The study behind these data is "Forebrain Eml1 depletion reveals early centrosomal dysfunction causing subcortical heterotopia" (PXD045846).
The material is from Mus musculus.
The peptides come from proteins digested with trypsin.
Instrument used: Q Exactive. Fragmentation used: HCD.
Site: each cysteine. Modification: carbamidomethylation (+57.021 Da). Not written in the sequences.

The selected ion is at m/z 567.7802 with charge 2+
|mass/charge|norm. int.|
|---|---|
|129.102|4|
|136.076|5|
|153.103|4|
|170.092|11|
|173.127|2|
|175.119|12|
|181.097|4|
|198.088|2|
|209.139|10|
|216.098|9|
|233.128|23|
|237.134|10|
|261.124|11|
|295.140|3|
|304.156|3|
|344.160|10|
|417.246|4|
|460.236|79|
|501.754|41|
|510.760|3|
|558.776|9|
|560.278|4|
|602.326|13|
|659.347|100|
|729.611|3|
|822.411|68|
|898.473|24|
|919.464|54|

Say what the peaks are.
136.076: imm. Y; 175.119: y1; 198.088: b3-H2O; 216.098: b3; 233.128: int. PY-CO; 261.124: int. PY; 295.140: b4-H2O; 417.246: y3; 460.236: y8 2+; 501.754: y9-H2O 2+; 510.760: y9 2+; 558.776: precursor-H2O 2+; 602.326: y5; 659.347: y6; 822.411: y7; 919.464: y8

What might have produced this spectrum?
GGTPYGGQIER (secure, 99%)